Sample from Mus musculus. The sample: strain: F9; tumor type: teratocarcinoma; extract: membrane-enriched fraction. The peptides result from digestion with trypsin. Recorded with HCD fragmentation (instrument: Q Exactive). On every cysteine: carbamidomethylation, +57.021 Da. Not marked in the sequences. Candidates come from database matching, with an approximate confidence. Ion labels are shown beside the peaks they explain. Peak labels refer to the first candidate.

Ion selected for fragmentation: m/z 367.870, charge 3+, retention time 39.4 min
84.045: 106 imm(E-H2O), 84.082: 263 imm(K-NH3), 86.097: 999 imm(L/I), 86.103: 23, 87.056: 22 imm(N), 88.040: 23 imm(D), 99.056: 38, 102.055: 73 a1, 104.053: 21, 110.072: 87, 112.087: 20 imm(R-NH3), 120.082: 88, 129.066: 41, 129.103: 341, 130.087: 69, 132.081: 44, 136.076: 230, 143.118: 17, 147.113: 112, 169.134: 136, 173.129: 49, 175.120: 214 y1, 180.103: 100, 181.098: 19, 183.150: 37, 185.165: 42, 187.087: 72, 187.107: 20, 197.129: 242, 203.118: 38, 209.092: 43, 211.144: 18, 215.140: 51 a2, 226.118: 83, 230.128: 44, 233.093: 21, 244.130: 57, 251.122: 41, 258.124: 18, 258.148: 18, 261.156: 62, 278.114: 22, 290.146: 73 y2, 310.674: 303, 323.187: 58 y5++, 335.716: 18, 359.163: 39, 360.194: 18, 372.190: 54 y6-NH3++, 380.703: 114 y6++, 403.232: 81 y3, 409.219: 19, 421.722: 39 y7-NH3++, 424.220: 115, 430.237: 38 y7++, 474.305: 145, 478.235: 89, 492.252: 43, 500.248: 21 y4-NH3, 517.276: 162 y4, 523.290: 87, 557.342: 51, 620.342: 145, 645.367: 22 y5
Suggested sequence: ELVDKNIDR
Certainty: 0.99
Runners-up: none found
Molecular formula: C46H80N14O17
Calculated mass: 1100.5826 Da
Matched intensity: 42%
Backbone bonds with an ion: 7 of 8
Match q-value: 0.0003
Protein: Protein YIF1B (Yif1b, Q9CX30)
Protein positions: 91-99
Protein's organism: Mus musculus
Precursor neutral mass: 1100.588 Da
Residues whose order the peaks leave open: E1-L2